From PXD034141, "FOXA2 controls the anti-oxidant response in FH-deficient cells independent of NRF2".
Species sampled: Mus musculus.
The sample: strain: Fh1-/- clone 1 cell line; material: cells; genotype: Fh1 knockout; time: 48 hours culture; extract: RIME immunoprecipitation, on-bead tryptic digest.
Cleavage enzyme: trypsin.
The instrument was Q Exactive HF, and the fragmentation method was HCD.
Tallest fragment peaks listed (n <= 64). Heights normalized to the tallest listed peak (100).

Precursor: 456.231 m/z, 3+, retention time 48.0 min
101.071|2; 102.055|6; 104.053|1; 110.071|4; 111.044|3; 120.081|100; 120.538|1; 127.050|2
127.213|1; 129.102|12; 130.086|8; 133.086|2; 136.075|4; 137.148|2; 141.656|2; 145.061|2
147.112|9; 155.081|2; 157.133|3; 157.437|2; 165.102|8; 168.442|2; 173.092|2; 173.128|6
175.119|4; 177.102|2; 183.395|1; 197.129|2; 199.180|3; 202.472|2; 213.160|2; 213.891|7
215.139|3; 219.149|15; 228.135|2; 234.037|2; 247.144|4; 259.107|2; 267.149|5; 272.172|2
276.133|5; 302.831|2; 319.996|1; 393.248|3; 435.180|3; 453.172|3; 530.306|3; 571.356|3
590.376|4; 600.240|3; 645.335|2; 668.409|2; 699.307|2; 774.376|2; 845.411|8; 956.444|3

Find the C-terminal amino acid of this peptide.
Lysine, written K.

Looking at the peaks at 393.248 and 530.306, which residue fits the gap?
The peaks are 137.058 apart, matching histidine (H) with residue mass 137.059.

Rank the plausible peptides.
1. VFFQAEDHFVK - 99%

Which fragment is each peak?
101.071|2 Q immonium; 102.055|6 E immonium; 104.053|1 unknown; 110.071|4 H immonium; 111.044|3 unknown; 120.081|100 F immonium; 120.538|1 unknown; 127.050|2 unknown
127.213|1 unknown; 129.102|12 y1-18; 130.086|8 y1-17; 133.086|2 unknown; 136.075|4 unknown; 137.148|2 unknown; 141.656|2 unknown; 145.061|2 unknown
147.112|9 y1; 155.081|2 unknown; 157.133|3 unknown; 157.437|2 unknown; 165.102|8 unknown; 168.442|2 unknown; 173.092|2 unknown; 173.128|6 unknown
175.119|4 unknown; 177.102|2 unknown; 183.395|1 unknown; 197.129|2 y3(2+); 199.180|3 unknown; 202.472|2 unknown; 213.160|2 unknown; 213.891|7 unknown
215.139|3 unknown; 219.149|15 a2; 228.135|2 unknown; 234.037|2 unknown; 247.144|4 b2; 259.107|2 unknown; 267.149|5 unknown; 272.172|2 unknown
276.133|5 int(FQ); 302.831|2 unknown; 319.996|1 unknown; 393.248|3 y3; 435.180|3 unknown; 453.172|3 int(AEDH); 530.306|3 y4; 571.356|3 unknown
590.376|4 unknown; 600.240|3 unknown; 645.335|2 y5; 668.409|2 unknown; 699.307|2 unknown; 774.376|2 y6; 845.411|8 y7; 956.444|3 unknown

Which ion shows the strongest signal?
The ion F immonium accounts for m/z 120.081: the immonium ion of phenylalanine.